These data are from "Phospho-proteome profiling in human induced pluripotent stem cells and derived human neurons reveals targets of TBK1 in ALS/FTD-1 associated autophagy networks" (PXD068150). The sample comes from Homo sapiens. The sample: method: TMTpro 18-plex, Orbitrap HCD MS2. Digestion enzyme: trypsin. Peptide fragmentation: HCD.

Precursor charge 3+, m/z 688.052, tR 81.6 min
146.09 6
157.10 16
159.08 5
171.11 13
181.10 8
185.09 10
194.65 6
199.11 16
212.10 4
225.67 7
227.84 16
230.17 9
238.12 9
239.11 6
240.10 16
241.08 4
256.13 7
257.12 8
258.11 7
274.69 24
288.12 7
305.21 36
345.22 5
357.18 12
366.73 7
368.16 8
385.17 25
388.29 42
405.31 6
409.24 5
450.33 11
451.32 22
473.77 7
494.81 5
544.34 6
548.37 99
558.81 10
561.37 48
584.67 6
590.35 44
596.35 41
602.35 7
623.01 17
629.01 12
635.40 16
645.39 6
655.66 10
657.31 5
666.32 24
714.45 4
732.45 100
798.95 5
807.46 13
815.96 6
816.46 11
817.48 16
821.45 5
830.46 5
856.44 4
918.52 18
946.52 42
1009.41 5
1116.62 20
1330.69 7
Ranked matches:
#1 K[TMTpro]QQQEPTGEPSPK[TMTpro] (highly likely, 95%)
Chemical formula: C77[13C]14H150N20[15N]4O29
Matched intensity: 64%
Protein match: High mobility group protein HMGI-C (HMGA2, P52926)
Protein's organism: Homo sapiens
Ion assignments: 157.10 = internal PS-CO, 159.08 = internal TG, 171.11 = internal PT-CO, 181.10 = internal PT-H2O, 185.09 = internal PS, 199.11 = internal PT, 238.12 = internal PTG-H2O, 240.10 = internal QE-H2O, 256.13 = internal PTG, 257.12 = internal QQ, 258.11 = internal QE, 274.69 = y2 2+, 288.12 = internal TGE, 305.21 = tag ion, 345.22 = b3 2+, 366.73 = y4 2+, 385.17 = internal EPTG, 405.31 = a1, 409.24 = b4 2+, 451.32 = y1, 473.77 = b5 2+, 544.34 = b2-NH3, 548.37 = y2, 558.81 = y8 2+, 561.37 = b2, 635.40 = y3, 714.45 = y4-H2O, 732.45 = y4, 817.48 = b4, 918.52 = y6, 946.52 = b5, 1116.62 = y8, 1330.69 = b9